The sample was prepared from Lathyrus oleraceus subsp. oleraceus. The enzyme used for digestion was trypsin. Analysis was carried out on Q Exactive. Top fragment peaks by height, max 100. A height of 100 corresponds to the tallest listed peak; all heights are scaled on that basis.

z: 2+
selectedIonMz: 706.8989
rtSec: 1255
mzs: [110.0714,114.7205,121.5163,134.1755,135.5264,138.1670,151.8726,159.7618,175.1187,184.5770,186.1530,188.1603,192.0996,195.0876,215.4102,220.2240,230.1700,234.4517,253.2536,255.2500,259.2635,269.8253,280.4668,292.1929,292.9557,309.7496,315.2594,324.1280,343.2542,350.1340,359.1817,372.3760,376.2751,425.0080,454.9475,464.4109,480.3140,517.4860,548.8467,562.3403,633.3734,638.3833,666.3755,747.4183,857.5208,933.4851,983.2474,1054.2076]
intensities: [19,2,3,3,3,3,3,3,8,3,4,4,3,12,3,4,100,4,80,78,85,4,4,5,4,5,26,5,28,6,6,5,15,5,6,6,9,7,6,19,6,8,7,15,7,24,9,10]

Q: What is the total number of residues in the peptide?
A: Length: 10 residues.

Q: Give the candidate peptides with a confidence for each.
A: [TMT6plex]-IHGEGGAGEK[TMT6plex]
P(correct): 99%
Competing matches: none in contention

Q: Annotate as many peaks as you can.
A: 230.1700 intact tag, 343.2542 b1, 315.2594 a1, 933.4851 y8, 562.3403 y3, 110.0714 H immonium, 747.4183 y6, 376.2751 y1, 480.3140 b2, 638.3833 a4, 666.3755 b4, 633.3734 y4, 324.1280 int(HGE)

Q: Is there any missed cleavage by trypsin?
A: No, none.

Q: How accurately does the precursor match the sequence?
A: With a calculated m/z of 706.8985, the error comes to +0.5 ppm.

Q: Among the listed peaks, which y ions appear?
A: y1, y3, y4, y6 and y8.

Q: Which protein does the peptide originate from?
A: Uncharacterized protein (KIW84_032930, A0A9D4XW78, Pisum sativum), residues 77 to 86 (not unique: other genes encoding it, 1).